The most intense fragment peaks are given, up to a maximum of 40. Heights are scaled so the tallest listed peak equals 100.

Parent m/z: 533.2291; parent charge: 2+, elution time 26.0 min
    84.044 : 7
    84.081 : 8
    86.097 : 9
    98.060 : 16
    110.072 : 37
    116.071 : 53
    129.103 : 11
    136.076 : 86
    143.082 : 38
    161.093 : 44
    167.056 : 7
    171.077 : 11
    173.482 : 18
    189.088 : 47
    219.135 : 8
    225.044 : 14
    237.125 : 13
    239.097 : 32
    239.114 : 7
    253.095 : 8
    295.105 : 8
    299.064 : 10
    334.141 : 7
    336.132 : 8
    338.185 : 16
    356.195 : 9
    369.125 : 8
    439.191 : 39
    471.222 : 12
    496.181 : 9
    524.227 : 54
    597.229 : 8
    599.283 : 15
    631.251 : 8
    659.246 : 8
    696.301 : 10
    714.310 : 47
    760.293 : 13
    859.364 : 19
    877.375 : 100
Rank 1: STYDQDHTV - 0.99
Precursor mass error: +2.4 ppm
Bonds covered: 6 of 8
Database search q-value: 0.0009
Species: Homo sapiens
Precursor neutral mass: 1064.444 Da
Residues whose order the peaks leave open: S1-T2, T8-V9
Peak annotations: y2+ = 219.135, y3+ = 356.195, y4+ = 471.222, y5+ = 599.283, y6+ = 714.310, y7+ = 877.375, y7++ = 439.191, b2+ = 189.088, y3-H2O+ = 338.185, y6-H2O+ = 696.301, y7-H2O+ = 859.364, b2-H2O+ = 171.077, b3-H2O+ = 334.141, a2+ = 161.093, prec-H2O++ = 524.227, internal HT = 239.114, internal DH = 253.095, internal DQDH = 496.181, imm. Q-NH3 = 84.044, imm. H = 110.072, imm. Y = 136.076

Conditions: The biological source of the sample is Homo sapiens. Conditions of this sample: run type: fraction series; strain: SK-N-MC expressing HLA-A*02:01; material: cells; health: Ewing sarcoma; treatment: interferon gamma; dose: 100 IU/mL; time: 24 h; extract: HLA class I peptides (bb7.2 immunoprecipitation); fraction: 9. Enzyme: none (no digestion step). The fragmentation method was HCD, and the measurements were made on Orbitrap Fusion.